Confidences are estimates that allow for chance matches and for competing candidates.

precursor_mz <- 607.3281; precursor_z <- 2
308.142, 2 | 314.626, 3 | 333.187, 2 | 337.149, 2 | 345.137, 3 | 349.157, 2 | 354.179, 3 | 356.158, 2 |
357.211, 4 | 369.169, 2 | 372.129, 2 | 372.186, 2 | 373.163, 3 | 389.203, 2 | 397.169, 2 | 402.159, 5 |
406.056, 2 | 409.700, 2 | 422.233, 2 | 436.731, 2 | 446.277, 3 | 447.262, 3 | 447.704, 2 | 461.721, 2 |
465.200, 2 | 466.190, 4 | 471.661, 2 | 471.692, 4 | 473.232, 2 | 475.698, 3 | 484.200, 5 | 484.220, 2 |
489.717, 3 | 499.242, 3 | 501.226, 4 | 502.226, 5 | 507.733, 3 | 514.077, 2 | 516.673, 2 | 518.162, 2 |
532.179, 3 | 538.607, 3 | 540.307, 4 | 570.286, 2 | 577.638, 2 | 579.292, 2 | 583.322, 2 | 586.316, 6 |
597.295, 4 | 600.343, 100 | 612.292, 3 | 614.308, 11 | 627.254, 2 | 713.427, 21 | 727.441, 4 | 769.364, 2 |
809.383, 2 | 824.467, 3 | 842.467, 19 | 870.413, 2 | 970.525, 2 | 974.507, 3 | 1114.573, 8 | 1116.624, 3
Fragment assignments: y3+ 333.187, int SQE 345.137, b4-H2O+ 354.179, y7++ 357.211, b4+ 372.186, int GSQE 402.159, y4+ 446.277, a5+ 473.232, b5-NH3+ 484.200, b5+ 501.226, y6-NH3+ 583.322, a6+ 586.316, y6+ 600.343, b6+ 614.308, y7+ 713.427, y8-H2O+ 824.467, y8+ 842.467, y9+ 970.525, y11+ 1114.573
Top hit: VGSQEIPGITGR
Probability correct: 0.99
PTMs: none | Matched intensity: 64% | Backbone bonds with an ion: 7 of 11 | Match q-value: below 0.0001 | Protein match: Craniofacial development protein 2 (CFDP2, O02751) | Protein positions: 387-398 | Order taken from the database: G2-S3, P7-G8, T10-R12

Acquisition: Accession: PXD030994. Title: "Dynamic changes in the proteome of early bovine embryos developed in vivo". The sample was sourced from Bos taurus. The proteins had been digested by trypsin. Source instrument: timsTOF Pro.